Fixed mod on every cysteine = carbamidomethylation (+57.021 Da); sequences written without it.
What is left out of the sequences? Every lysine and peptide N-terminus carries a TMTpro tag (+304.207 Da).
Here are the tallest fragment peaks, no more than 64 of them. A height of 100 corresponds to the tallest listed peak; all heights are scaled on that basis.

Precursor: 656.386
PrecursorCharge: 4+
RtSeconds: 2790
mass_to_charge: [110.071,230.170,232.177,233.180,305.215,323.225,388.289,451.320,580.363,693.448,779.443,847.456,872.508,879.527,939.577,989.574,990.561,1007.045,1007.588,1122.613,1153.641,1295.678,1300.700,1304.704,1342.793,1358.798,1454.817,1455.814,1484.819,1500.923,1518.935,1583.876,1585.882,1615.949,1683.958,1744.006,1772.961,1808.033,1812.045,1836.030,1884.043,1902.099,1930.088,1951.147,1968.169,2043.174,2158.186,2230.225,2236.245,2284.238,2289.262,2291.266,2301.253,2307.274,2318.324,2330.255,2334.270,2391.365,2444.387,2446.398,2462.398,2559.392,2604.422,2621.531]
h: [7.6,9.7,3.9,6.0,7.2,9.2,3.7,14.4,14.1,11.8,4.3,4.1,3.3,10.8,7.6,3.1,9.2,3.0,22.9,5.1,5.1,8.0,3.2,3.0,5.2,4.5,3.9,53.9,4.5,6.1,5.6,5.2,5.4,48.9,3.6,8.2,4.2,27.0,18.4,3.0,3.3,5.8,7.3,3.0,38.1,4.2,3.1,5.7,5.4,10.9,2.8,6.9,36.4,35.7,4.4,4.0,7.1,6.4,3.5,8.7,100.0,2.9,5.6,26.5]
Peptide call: SKDKEDQWLEK - firm
Bond coverage: 7 of 10 | Organism: Rattus norvegicus | Neutral mass: 2621.515 Da
Matched peaks:
mz,ion
1615.95,b6
1007.59,y5
451.32,y1
580.36,y2
693.45,y3
879.53,y4
990.56,y5-NH3
1744.01,b7
939.58,b3
1930.09,b8
305.22,tag ion
1500.92,b5
1902.10,a8
1122.61,y6
2043.17,b9
1683.96,y8
872.51,b7++
989.57,y5-H2O

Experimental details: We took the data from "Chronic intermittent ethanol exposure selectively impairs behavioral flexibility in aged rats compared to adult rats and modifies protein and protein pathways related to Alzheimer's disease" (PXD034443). Organism: Rattus norvegicus. The proteins had been digested by trypsin. The mass spectrometer was Q Exactive HF.